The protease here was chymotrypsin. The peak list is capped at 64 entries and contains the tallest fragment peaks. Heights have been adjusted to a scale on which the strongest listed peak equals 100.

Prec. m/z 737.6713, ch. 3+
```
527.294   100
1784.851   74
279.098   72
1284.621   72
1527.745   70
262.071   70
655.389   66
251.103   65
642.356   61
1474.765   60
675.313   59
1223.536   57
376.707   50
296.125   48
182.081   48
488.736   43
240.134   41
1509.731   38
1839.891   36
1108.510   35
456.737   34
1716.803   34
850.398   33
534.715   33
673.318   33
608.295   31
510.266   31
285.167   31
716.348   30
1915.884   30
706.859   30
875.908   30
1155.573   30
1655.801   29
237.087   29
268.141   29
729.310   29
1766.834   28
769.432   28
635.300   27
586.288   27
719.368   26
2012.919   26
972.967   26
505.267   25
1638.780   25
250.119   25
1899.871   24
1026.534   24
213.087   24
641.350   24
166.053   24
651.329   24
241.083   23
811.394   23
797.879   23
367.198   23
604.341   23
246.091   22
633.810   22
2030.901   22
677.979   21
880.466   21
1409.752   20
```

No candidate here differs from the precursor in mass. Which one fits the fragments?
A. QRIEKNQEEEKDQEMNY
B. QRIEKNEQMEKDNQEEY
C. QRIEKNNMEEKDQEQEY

A, sequence QRIEKNQEEEKDQEMNY. The counts of b and y ions that match are 14 for A, 6 for B and 5 for C.

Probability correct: 99%
Identified fragments: y1 = 182.081, y2 = 296.125, b2 = 285.167, b4 = 527.294, b5 = 655.389, b6 = 769.432, b8 = 1026.534, b9 = 1155.573, b10 = 1284.621, b11++ = 706.859, b12 = 1527.745, b13 = 1655.801, b14 = 1784.851, b15 = 1915.884, y2-NH3 = 279.098, b2-NH3 = 268.141, b4-NH3 = 510.266, b6-NH3++ = 376.707, b7-NH3 = 880.466, b10-H2O++ = 633.810, b12-H2O = 1509.731, b13-NH3 = 1638.780, b14-H2O = 1766.834, internal-MN = 246.091